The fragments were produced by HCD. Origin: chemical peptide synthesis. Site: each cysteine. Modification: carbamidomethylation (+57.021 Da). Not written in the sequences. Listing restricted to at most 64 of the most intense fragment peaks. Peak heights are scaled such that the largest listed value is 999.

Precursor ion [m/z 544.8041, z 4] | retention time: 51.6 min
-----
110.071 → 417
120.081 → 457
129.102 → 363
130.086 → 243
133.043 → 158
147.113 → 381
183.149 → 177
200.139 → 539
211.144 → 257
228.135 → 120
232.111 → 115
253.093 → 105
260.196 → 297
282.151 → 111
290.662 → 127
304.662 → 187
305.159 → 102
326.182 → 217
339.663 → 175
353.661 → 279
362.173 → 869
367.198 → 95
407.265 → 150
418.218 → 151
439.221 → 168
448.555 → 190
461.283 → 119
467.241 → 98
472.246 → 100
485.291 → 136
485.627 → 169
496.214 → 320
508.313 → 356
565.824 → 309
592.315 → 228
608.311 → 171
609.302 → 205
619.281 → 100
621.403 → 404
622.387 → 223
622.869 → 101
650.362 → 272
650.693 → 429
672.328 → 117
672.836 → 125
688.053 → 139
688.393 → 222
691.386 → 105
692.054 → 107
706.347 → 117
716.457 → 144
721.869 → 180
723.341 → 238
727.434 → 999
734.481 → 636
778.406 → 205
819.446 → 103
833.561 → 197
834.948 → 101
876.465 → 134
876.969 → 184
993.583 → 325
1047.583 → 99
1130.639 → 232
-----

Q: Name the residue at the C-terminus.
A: The residue is lysine (K).

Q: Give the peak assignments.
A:
727.434 y12++
362.173 b6++
734.481 y6
200.139 a2
120.081 imm(F)
650.693 y16+++ isotope
110.071 imm(H)
621.403 y5
147.113 y1
129.102 y1-H2O
508.313 y4
993.583 y8
496.214 internal KDHD
565.824 y9++
260.196 y2
353.661 b6-NH3++
650.362 y16+++
211.144 internal PL
130.086 y1-NH3
723.341 b6
1130.639 y9
592.315 b10++
688.393 y17+++ isotope
778.406 b13++
448.555 b11+++
304.662 b5++
876.969 b15-H2O++ isotope
721.869 b12++
183.149 internal PL-CO
608.311 b5
485.627 y12+++ isotope
133.043 imm(C(cam))
407.265 y3
688.053 y17+++
485.291 y12+++
876.465 b15-H2O++
672.836 b11++ isotope
228.135 b2
672.328 b11++
253.093 internal DH
834.948 b14++
467.241 b8++

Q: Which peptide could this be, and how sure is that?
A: NLKDHDPLIHCVLLTFLK
Confidence: confident
Other candidates: nothing close

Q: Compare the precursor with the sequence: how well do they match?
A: m/z calculated: 544.8041. Resulting error: -0.1 ppm.